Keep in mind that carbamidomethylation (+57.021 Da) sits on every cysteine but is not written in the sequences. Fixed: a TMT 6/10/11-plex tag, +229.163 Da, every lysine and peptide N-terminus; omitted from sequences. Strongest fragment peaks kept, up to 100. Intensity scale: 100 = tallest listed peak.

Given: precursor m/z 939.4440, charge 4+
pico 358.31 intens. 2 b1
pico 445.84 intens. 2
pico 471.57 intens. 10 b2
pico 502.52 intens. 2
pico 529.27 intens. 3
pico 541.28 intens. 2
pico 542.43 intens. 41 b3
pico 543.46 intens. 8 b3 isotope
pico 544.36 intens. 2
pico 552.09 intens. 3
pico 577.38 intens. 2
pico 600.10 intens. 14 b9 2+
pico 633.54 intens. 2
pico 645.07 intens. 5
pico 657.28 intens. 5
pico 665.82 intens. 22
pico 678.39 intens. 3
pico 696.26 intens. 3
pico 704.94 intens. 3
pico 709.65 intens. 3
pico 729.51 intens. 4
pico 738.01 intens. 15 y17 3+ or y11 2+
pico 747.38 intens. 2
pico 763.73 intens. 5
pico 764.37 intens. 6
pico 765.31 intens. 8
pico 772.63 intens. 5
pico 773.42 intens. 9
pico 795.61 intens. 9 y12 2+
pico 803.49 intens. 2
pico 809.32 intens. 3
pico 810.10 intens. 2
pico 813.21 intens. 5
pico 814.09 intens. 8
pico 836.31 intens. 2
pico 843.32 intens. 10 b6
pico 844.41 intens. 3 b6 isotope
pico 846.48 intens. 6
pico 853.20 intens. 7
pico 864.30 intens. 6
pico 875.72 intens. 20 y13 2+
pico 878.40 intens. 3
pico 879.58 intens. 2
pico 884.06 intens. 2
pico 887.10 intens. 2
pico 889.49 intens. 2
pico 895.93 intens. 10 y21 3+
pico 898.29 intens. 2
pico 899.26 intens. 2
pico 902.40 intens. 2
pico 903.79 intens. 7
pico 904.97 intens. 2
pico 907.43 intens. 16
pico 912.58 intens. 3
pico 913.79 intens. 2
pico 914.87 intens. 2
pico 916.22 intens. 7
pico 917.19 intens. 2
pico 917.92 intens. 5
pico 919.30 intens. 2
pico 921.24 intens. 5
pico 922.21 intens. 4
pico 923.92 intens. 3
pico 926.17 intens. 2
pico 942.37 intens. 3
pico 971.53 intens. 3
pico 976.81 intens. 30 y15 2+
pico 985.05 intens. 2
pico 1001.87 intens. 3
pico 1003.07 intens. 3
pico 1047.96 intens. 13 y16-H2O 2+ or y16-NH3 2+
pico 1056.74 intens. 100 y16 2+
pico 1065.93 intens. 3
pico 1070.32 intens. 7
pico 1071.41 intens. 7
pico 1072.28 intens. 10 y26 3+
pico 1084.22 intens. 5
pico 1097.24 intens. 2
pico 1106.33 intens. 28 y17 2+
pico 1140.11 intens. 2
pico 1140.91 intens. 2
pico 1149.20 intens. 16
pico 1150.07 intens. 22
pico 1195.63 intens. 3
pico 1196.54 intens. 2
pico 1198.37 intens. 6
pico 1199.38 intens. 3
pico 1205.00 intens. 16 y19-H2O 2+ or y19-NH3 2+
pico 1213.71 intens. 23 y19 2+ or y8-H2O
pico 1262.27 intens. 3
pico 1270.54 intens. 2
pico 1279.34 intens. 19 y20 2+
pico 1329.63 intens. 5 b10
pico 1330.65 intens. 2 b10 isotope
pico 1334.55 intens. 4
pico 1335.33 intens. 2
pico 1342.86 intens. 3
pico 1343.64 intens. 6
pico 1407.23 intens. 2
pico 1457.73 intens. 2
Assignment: QLAPGM(ox)VQQMQSVCSDCN(deam)GEGEVINEKDR [likely] or QLAP(ox)GMVQQMQSVCSDCN(deam)GEGEVINEKDR [long shot]
The doubt is over which residue is modified.

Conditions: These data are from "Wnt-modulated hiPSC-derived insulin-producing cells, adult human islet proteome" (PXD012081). The sample derives from Homo sapiens. Cells and islets lysed, FASP digestion, TMT 11-plex labelling, offline basic pH reversed-phase fractionation into 12 fractions; nanoLC (Accucore C18, 2.5 h gradient) on Orbitrap Fusion with multi-notch SPS-MS3 quantification. Sample conditions: run type: fraction series; material: hiPSC-derived pancreatic endocrine cells and adult pancreatic islets (mixed in TMT pool); extract: basic pH reversed-phase peptide fraction. Digested with trypsin. Fragmentation: CID; instrument: Orbitrap Fusion. Low-resolution MS/MS; allow 0.5 m/z on fragment masses.